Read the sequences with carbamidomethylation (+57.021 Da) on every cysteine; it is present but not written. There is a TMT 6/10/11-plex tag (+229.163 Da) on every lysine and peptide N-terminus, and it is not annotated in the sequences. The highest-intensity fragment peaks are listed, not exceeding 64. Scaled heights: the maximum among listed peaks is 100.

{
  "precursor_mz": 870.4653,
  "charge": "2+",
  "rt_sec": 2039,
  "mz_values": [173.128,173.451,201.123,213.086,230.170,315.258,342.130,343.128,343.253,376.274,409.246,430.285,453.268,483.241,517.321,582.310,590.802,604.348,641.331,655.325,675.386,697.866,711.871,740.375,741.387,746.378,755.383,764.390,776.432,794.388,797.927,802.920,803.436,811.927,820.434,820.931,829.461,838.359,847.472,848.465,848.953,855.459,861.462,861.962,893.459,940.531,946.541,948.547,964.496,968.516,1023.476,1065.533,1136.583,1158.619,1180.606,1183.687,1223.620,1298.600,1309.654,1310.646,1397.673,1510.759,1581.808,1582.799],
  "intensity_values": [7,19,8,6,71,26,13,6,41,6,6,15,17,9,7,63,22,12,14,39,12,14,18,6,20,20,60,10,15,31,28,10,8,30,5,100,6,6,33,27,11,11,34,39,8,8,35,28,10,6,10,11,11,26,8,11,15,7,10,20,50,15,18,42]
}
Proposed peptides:
* LSSSATAVPDELSLV, carrying a sodium ion in place of a proton (+21.982 Da) at an undetermined site | 90%
Explained peaks:
582.310: y5
794.388: y7
893.459: y8
964.496: y9
1065.533: y10
1136.583: y11
1223.620: y12
1310.646: y13
1397.673: y14
343.253: b1
430.285: b2
517.321: b3
604.348: b4
675.386: b5
776.432: b6
847.472: b7
946.541: b8
1158.619: b10
1309.654: b11
829.461: b7-H2O
315.258: a1
861.462: precursor-H2O++
173.128: internal LS-CO
201.123: internal LS
213.086: internal PD
230.170: cleaved tag
861.962: precursor-H2O++ 13C

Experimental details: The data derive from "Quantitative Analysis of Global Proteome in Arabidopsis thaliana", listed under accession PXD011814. Species: Arabidopsis thaliana. Experimental condition: material: seedling. Proteins were proteolysed with trypsin. Note that the data were acquired on Q Exactive with HCD fragmentation.